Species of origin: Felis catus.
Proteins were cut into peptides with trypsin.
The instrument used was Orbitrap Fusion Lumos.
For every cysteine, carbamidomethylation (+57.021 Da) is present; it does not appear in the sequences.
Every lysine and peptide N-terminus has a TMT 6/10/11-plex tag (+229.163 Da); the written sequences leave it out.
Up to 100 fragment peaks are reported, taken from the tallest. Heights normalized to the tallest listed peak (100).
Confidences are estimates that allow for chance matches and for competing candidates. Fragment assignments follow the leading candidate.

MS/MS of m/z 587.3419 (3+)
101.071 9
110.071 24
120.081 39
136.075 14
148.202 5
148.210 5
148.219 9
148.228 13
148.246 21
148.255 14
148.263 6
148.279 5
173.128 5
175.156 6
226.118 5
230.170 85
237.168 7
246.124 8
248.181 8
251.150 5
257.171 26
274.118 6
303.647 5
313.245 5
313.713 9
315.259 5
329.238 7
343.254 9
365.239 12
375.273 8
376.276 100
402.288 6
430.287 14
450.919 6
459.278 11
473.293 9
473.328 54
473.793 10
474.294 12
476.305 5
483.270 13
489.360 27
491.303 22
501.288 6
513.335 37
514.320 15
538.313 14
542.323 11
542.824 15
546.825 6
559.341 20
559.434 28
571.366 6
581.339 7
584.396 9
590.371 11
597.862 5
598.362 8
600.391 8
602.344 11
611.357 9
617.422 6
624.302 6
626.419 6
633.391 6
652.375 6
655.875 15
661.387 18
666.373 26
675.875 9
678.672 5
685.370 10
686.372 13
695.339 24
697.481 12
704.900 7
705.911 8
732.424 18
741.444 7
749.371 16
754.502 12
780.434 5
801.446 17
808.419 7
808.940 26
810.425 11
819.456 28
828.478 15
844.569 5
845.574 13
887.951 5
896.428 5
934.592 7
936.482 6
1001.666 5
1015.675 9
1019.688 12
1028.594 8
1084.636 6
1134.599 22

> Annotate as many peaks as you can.
* 376.276 = y(1) +K
* 513.335 = y(2) +H
* 257.171 = y(2)++
* 626.419 = y(3) +L
* 313.713 = y(3)++
* 741.444 = y(4) +D
* 828.478 = y(5) +S
* 1028.594 = y(7) +SL
* 343.254 = b(1) +L
* 514.320 = b(3) +GN
* 661.387 = b(4) +F
* 732.424 = b(5) +A
* 819.456 = b(6) +S
* 1134.599 = b(9) +LSD
* 801.446 = b(6)-H2O
* 315.259 = a(1)
* 633.391 = a(4)
* 581.339 = prec-H2O+++
* 110.071 = imm(H)
* 120.081 = imm(F)
* 230.170 = intact tag

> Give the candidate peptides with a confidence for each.
LGNFASLSDLHK
Match confidence: 99%

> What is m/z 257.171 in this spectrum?
For m/z 257.171, the assignment is y(2)++: the last 2 residues (HK), charge 2+.